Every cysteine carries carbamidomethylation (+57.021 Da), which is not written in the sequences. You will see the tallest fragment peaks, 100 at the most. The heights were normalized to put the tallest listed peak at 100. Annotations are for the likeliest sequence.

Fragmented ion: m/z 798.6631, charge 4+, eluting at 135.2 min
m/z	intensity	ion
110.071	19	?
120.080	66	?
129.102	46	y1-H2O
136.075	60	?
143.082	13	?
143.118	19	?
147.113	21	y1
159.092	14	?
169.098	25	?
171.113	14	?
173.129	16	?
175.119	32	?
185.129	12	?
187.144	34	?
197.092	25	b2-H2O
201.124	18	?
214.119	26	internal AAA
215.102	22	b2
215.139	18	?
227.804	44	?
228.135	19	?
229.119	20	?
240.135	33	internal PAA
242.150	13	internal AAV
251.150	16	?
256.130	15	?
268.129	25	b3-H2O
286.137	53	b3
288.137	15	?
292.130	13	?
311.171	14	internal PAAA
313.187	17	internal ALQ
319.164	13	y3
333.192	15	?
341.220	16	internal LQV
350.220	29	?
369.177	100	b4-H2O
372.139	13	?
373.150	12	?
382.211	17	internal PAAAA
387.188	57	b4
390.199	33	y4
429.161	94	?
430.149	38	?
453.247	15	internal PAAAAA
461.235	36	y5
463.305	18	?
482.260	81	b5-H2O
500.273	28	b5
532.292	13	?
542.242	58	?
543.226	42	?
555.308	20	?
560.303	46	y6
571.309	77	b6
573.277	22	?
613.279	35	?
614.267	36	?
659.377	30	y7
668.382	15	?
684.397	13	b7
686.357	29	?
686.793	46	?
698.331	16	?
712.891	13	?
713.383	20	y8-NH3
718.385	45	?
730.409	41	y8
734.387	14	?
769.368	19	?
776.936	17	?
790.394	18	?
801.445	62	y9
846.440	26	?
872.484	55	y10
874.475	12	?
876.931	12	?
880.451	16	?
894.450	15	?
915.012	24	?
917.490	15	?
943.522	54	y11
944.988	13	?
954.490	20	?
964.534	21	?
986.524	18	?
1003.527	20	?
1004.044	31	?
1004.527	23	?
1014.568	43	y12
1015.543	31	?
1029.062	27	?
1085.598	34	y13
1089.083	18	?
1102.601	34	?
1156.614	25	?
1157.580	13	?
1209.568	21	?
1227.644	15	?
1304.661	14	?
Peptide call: (+42.01)-ATATIALQVNGQQGGGSEPAAAAAAAAAAVVAAGDK (confident)
Modified residues: acetylation on the N-terminus
Formula: C134H223N41O49
Calculated mass: 3190.6218 Da
Precursor mass error: +0.5 ppm
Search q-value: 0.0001
Protein's organism: Mus musculus
Order not fixed by the main ion series: A1-T2, Q8-A23, G34-D35

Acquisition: The sample was sourced from Mus musculus. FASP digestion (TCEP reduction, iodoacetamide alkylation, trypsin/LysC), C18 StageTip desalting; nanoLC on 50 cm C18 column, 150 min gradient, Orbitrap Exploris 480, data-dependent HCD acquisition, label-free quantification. Protein cleavage by trypsin. Instrument used: Orbitrap Exploris 480. Fragmentation used: HCD.